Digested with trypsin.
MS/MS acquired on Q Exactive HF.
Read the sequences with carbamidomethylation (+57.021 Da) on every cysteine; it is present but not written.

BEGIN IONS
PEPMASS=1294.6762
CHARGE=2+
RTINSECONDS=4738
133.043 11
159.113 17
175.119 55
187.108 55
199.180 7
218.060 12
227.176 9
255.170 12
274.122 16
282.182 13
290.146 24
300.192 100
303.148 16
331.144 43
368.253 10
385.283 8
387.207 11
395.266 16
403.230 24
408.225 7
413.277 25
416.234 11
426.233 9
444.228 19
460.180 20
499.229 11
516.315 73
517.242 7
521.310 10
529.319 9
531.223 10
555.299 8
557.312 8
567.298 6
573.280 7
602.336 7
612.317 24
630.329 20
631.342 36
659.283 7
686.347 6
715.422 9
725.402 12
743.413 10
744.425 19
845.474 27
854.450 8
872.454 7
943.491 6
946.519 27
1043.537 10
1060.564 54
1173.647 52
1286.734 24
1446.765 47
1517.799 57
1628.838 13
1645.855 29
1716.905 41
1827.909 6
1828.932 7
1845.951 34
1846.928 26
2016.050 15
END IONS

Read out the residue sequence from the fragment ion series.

From precursor m/z 1294.6762 and charge 2+, the neutral mass comes to 2587.338 Da.

Stepping through the y ions from the C-terminus, beginning from water plus a proton (19.018):
y1 175.119: +156.101 = R
y2 290.146: +115.027 = D
y3 403.230: +113.084 = L/I
y4 516.315: +113.085 = L/I
y5 631.342: +115.027 = D
y6 744.425: +113.083 = L/I
y7 845.474: +101.049 = T
y8 946.519: +101.045 = T
y9 1060.564: +114.045 = N
y10 1173.647: +113.083 = L/I
y11 1286.734: +113.087 = L/I
y12 1446.765: +160.031 = C(+57.02)
y13 1517.799: +71.034 = A
y14 1645.855: +128.056 = Q
y15 1716.905: +71.050 = A
y16 1845.951: +129.046 = E
y18 2016.050: +170.099 = possibly A + V, or G + L/I
Interval from the last y ion to the full peptide (MH+): 572.30 = an open gap

Stepping through the b ions from the N-terminus, beginning from a proton (1.007):
b2 187.108: +186.101 = possibly S + V
b3 300.192: +113.084 = L/I
b4 413.277: +113.085 = L/I
b6 630.329: +217.052 = possibly C(+57.02) + G
b7 743.413: +113.084 = L/I
b8 872.454: +129.041 = E
b9 943.491: +71.037 = A

From b 413.277, y 2016.050 and the neutral mass: 160.03 = C(+57.02)
From b 630.329, y 2016.050 and the neutral mass: 57.03 = G

Reading, N- to C-terminus: <gap 186.101>LLCGLEAQACLLNTTLDLLDR (unresolved stretches are given as masses). Leu and Ile weigh the same, so both are written L.

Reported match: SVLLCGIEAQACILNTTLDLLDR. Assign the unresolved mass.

The gap of 186.101 is SV, calculated 186.100.
The peptide's calculated mass is 2587.335 Da.

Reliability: firm, 99%
Fragment assignments:
y1: 175.119
y2: 290.146
y3: 403.230
y4: 516.315
y5: 631.342
y6: 744.425
y7: 845.474
y8: 946.519
y9: 1060.564
y10: 1173.647
y11: 1286.734
y12: 1446.765
y13: 1517.799
y14: 1645.855
y15: 1716.905
y16: 1845.951
y18: 2016.050
b2: 187.108
b3: 300.192
b4: 413.277
b6: 630.329
b7: 743.413
b8: 872.454
b9: 943.491
y9-NH3: 1043.537
y14-NH3: 1628.838
b3-H2O: 282.182
b4-H2O: 395.266
b5-H2O: 555.299
b6-H2O: 612.317
b7-H2O: 725.402
b8-H2O: 854.450
b17-NH3: 1827.909
a2: 159.113
a4: 385.283
a6: 602.336
a7: 715.422
int(LL-CO): 199.180
int(CG): 218.060
int(LL): 227.176
int(LC): 274.122
int(LCG): 331.144
int(LLC): 387.207
int(LLCG): 444.228
immonium C(cam): 133.043